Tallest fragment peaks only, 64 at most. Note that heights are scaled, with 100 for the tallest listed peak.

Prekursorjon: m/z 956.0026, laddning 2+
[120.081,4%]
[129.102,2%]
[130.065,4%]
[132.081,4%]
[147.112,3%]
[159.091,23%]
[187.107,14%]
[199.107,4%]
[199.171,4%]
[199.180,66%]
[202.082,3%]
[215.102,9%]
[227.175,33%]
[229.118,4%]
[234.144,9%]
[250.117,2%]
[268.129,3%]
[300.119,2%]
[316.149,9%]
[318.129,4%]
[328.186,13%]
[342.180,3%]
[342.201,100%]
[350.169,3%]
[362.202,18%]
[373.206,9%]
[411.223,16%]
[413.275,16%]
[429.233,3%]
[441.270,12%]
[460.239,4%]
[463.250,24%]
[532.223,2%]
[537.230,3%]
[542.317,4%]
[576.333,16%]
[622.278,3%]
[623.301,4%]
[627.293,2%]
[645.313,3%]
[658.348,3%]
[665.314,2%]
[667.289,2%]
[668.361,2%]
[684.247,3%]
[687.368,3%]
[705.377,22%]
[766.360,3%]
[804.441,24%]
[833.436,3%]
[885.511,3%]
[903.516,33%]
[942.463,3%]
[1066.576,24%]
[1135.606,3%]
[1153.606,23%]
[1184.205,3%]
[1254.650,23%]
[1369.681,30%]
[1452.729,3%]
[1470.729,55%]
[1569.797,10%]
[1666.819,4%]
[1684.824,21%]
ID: IIDVTDTSYVVELTGASK (0.99)
Modifications: none
Chemical formula: C84H139N19O31
Error: +1.2 ppm
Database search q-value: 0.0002
Protein's organism: Candidatus Thiodictyon
Precursor neutral mass: 1909.991 Da
Order not fixed by the main ion series: G15-A16
Ions assigned:
129.102 → y(1)-H2O
147.112 → y(1)
187.107 → DV-CO internal
199.180 → a(2)
215.102 → DV internal
227.175 → b(2)
229.118 → ID internal
234.144 → y(2)
300.119 → TDT-H2O internal
316.149 → DVT internal
318.129 → TDT internal
328.186 → IDV internal
342.201 → b(3)
350.169 → SYV internal
362.202 → y(4)
413.275 → a(4)
429.233 → IDVT internal
441.270 → b(4)
463.250 → y(5)
542.317 → b(5)
576.333 → y(6)
687.368 → y(7)-H2O
705.377 → y(7)
804.441 → y(8)
903.516 → y(9)
1066.576 → y(10)
1135.606 → y(11)-H2O
1153.606 → y(11)
1254.650 → y(12)
1369.681 → y(13)
1452.729 → y(14)-H2O
1470.729 → y(14)
1569.797 → y(15)
1666.819 → y(16)-H2O
1684.824 → y(16)

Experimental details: Source species: Candidatus Thiodictyon syntrophicum str. Cad16. Recorded for this sample: strain: Cad16T; genome: GCA_002813775.1; material: cells from in situ dialysis bag culture; medium: autotrophic Pfennig's medium II; setting: Lake Cadagno chemocline, in situ. Peptides were generated by digestion with trypsin. The instrument was Q Exactive, and the fragmentation method was HCD.